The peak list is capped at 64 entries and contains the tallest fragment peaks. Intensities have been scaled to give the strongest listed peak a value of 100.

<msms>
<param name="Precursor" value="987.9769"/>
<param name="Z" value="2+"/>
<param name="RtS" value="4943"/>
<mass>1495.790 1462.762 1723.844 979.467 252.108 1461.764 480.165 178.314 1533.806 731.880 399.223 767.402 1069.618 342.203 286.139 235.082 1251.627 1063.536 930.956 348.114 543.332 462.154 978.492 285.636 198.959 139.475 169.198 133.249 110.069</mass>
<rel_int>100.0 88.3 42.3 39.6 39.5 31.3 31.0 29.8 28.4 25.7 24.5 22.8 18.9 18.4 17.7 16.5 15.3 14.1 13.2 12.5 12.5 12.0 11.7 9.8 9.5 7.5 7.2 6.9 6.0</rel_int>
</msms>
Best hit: NHC(nem)PDDVWLQVLSPAR
Estimated confidence: very likely, 90%
Next best: n/a
Modified residues: N-ethylmaleimide on C3
Molecular formula: C87H131N25O26S
Calculated mass: 1973.9418 Da
Precursor mass error: -1.3 ppm
Share of listed intensity explained: 45%
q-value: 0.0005
Observed mass: 1973.939 Da
Assigned peaks:
ion	m/z
Imm-H	110.07
b2-NH3	235.08
b2	252.11
b3-H2O	462.15
b3	480.17
y15++	930.96
parent-NH3++	979.47
y9	1069.62
y13	1495.79
y14	1723.84

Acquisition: Species in the dataset: Yarrowia lipolytica and Rhodotorula toruloides. Sample conditions: strain: IFO0880; material: cells; method: label-free data-dependent acquisition, Orbitrap Fusion Lumos. Protease used: trypsin. The fragmentation method was HCD.